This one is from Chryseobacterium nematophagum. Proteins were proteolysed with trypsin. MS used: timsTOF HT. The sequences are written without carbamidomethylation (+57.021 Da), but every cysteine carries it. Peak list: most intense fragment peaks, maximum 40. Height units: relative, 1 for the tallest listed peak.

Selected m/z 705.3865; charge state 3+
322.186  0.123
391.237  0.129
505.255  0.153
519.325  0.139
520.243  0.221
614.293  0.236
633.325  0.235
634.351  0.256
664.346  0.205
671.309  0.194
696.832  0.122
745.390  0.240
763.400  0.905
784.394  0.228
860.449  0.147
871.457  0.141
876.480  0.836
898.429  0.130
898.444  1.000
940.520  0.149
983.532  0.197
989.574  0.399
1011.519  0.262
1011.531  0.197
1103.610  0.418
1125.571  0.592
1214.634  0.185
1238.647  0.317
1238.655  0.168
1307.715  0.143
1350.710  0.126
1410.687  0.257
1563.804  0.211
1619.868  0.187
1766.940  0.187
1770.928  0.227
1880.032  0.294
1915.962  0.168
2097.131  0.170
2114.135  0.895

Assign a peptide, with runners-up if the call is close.
* AYLEHGINLNLIEDKFPK: secure, 99%

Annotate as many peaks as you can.
391.24 = y3 +FPK, 519.33 = y4 +K, 634.35 = y5 +D, 763.40 = y6 +E, 876.48 = y7 +I, 989.57 = y8 +L, 1103.61 = y9 +N, 1766.94 = y15, 1880.03 = y16 +L, 940.52 = y16++, 614.29 = b5, 671.31 = b6 +G, 784.39 = b7 +I, 898.44 = b8 +N, 1011.53 = b9 +L, 1125.57 = b10 +N, 1238.66 = b11 +L, 745.39 = y6-H2O, 1619.87 = y14-H2O, 983.53 = a9, 2114.14 = parent, 520.24 = int EDKF

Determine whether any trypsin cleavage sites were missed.
It contains 1, located after K15.